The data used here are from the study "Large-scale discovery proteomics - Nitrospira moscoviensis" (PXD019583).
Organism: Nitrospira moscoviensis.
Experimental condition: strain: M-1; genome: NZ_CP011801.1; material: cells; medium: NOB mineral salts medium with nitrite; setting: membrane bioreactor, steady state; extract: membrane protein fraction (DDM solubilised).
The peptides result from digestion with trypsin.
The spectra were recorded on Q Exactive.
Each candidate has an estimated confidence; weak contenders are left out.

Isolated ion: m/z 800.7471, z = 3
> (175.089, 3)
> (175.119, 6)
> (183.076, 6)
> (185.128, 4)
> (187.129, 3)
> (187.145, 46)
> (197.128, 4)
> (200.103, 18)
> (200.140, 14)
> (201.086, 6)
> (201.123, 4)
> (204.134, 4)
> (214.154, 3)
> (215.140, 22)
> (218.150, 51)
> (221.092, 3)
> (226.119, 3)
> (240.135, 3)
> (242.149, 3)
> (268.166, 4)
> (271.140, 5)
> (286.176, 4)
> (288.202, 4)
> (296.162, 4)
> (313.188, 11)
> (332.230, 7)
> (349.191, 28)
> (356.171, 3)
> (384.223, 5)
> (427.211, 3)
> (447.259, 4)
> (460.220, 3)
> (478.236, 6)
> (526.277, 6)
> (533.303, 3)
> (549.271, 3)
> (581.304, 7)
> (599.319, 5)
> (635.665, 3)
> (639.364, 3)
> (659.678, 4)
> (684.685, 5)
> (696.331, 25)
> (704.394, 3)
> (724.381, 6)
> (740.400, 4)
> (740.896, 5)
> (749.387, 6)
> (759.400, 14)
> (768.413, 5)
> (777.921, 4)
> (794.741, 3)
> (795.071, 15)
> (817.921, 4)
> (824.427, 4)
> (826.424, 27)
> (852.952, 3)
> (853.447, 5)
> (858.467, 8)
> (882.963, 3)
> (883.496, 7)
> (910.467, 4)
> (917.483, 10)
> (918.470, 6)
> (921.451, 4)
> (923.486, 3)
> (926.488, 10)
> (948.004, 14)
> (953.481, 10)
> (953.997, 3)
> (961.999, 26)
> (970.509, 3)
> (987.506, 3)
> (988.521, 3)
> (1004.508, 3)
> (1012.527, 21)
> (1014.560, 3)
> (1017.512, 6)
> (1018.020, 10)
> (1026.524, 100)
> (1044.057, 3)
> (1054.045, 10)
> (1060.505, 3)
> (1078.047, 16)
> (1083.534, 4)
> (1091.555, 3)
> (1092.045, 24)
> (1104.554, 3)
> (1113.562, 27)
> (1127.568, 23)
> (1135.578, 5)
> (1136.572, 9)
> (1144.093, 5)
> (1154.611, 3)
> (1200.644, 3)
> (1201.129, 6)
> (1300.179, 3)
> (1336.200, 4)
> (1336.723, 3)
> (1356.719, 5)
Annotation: 175.119 y1 | 356.171 b3 | 427.211 b4 | 526.277 b5 | 533.303 y5 | 581.304 y11++ | 639.364 b6 | 759.400 y7 | 794.741 parent-H2O+++ | 795.071 parent-NH3+++ | 858.467 y8 | 987.506 y19++ | 1014.560 y10 | 1083.534 b10 | 1091.555 y21++ | 1104.554 b22-H2O++ | 1113.562 b22++ | 1154.611 y12-CH4SO
ID: AFHAVIVTN[+0.9840]EVGM[+15.9949]GVVPETSLGR
How sure: fair, 75%
Could also be: -
Observed mass: 2399.219 Da